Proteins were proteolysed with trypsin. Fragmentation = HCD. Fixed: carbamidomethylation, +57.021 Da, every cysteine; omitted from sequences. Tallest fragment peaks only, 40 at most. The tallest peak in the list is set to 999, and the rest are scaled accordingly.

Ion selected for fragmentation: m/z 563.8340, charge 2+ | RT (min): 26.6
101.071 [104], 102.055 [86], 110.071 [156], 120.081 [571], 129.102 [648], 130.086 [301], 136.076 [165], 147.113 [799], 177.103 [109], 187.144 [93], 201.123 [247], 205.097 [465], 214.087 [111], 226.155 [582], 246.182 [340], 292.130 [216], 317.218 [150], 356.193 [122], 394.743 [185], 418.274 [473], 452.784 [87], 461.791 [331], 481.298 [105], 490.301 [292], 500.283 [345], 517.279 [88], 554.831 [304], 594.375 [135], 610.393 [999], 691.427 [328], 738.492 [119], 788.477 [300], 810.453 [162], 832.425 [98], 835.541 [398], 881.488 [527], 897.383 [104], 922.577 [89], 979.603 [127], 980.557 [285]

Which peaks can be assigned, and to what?
147.113 is y1 +K, 246.182 is y2 +V, 317.218 is y3 +A, 610.393 is y6 +PPV, 738.492 is y7 +K, 835.541 is y8 +P, 418.274 is y8 2+, 922.577 is y9 +S, 461.791 is y9 2+, 979.603 is y10 +G, 490.301 is y10 2+, 205.097 is b2 +FG, 292.130 is b3 +S, 517.279 is b5 +PK, 356.193 is b7 2+ +PP, 810.453 is b8 +V, 881.488 is b9 +A, 980.557 is b10 +V, 129.102 is y1-H2O, 130.086 is y1-NH3, 452.784 is y9-H2O 2+, 481.298 is y10-H2O 2+, 177.103 is a2, 554.831 is precursor-H2O 2+, 226.155 is int. PK, 120.081 is Imm-F

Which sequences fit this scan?
FGSPKPPVAVK
Probability: 99%

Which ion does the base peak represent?
It is y6 at m/z 610.393: the last 6 residues (PPVAVK), charge 1+.